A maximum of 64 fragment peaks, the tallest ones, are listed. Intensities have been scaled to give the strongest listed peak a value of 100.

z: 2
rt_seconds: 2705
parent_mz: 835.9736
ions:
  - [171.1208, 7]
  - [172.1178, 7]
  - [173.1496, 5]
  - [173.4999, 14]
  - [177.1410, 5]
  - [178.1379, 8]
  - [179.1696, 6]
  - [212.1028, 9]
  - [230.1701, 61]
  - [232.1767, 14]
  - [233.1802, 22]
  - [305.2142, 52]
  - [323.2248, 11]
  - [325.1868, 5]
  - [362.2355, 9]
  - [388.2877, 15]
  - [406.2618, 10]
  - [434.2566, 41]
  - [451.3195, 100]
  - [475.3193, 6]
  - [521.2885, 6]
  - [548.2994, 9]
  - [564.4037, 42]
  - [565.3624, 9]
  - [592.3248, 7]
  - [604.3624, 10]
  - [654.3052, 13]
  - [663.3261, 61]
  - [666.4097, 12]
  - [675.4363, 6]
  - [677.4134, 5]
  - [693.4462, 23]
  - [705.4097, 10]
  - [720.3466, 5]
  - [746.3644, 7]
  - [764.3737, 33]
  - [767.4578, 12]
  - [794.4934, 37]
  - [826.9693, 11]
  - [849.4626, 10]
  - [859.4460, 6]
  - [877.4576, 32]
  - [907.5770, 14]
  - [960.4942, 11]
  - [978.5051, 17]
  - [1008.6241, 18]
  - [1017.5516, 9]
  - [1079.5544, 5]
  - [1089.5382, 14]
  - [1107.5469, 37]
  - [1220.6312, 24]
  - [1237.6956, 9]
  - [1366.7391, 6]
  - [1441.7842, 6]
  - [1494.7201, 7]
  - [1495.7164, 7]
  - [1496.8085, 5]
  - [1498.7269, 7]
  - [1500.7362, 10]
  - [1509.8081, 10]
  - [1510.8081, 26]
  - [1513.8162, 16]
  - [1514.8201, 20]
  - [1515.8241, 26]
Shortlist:
  [TMTpro]-ENDTLTEIK[TMTpro]: 99%
PTMs: a TMTpro tag on the N-terminus and a TMTpro tag on K9
Monoisotopic mass: 1669.9384 Da
Mass error: -3.4 ppm
Cleavages seen: 8 of 8
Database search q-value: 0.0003
Species: Rattus norvegicus
Observed mass: 1669.933 Da
Residues whose order the peaks leave open: none
Peak identities: {"whole tag": 305.2142, "a1": 406.2618, "b1": 434.2566, "y1": 451.3195, "b2": 548.2994, "y2": 564.4037, "b3": 663.3261, "y3-H2O": 675.4363, "y3": 693.4462, "b4-H2O": 746.3644, "b4": 764.3737, "y4": 794.4934, "precursor-H2O++": 826.9693, "a5": 849.4626, "b5-H2O": 859.4460, "b5": 877.4576, "y5": 907.5770, "b6-H2O": 960.4942, "b6": 978.5051, "y6": 1008.6241, "a7": 1079.5544, "b7-H2O": 1089.5382, "b7": 1107.5469, "b8": 1220.6312, "y8": 1237.6956}

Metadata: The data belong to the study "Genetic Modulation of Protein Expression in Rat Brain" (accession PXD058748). Origin (species): Rattus norvegicus. Recorded for this sample: material: whole brain. The digest was prepared with trypsin. Acquired on Orbitrap Fusion with HCD.